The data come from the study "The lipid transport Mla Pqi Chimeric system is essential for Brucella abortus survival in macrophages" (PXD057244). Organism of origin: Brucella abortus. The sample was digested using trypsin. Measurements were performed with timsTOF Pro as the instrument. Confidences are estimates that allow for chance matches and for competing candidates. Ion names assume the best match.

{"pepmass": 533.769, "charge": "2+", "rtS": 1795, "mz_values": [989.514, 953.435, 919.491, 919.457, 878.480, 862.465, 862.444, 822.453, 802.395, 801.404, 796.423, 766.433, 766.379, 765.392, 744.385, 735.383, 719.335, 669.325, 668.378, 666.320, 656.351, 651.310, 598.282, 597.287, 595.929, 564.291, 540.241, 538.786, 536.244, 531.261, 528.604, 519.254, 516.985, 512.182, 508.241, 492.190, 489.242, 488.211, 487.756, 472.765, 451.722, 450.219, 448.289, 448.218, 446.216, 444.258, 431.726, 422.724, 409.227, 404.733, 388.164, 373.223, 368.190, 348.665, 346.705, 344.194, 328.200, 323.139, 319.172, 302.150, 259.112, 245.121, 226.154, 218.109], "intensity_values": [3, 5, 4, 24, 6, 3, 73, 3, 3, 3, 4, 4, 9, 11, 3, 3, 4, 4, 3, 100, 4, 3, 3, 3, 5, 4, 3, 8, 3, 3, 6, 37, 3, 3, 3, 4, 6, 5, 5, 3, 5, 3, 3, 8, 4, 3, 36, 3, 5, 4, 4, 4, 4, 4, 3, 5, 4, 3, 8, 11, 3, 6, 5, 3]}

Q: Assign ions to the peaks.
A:
y3+ +GSR: 319.172
y4+ +E: 448.218
y5+ +A: 519.254
y6+ +F: 666.320
y7+ +V: 765.392
y8+ +P: 862.444
y8++: 431.726
y9+ +G: 919.457
b3+ +FGP: 302.150
y2-NH3+: 245.121
y8-H2O++: 422.724
y9-NH3++: 451.722

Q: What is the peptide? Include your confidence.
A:
#1 FGPVFAEGSR - 99%

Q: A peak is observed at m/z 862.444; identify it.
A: The m/z 862.444 peak is y8+, meaning the last 8 residues (PVFAEGSR), charge 1+.

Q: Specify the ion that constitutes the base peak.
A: The annotation at m/z 666.320 is y6+, which stands for the last 6 residues (FAEGSR), charge 1+.